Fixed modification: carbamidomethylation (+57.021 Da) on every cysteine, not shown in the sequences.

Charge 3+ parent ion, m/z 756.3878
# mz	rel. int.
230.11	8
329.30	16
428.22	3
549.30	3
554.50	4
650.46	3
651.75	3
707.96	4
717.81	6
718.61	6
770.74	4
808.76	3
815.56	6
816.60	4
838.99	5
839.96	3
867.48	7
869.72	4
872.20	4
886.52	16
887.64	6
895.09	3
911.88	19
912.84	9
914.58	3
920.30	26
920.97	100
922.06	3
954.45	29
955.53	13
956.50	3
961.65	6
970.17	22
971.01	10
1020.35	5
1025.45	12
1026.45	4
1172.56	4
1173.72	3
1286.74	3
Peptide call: DNVVPKTVKNFASLCNGFEK, very high
Modifications: only the fixed ones
Chemical formula: C100H159N27O31S
Calculated mass: 2266.1416 Da
Mass error: -0.0 ppm
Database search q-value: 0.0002
Order not fixed by the main ion series: D1-N2, K6-K9, L14-K20
Peak labels: 920.97 y16(2+) | 954.45 y8 | 970.17 y17(2+) | 911.88 y16-H2O(2+) or y16-NH3(2+) | 329.30 b3 | 955.53 y8 iso1 | 1025.45 y9 | 230.11 b2 | 867.48 y7 | 1026.45 y9 iso1 | 1172.56 y10 | 872.20 y15(2+) | 1286.74 y11 | 1173.72 y10 iso1 | 428.22 b4

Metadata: The sample analysed here came from Schizosaccharomyces pombe OY26. The proteins had been digested by Asp-N. For these measurements the instrument was LTQ Orbitrap Elite and fragmentation was done by CID. Fragment tolerance: 0.5 m/z.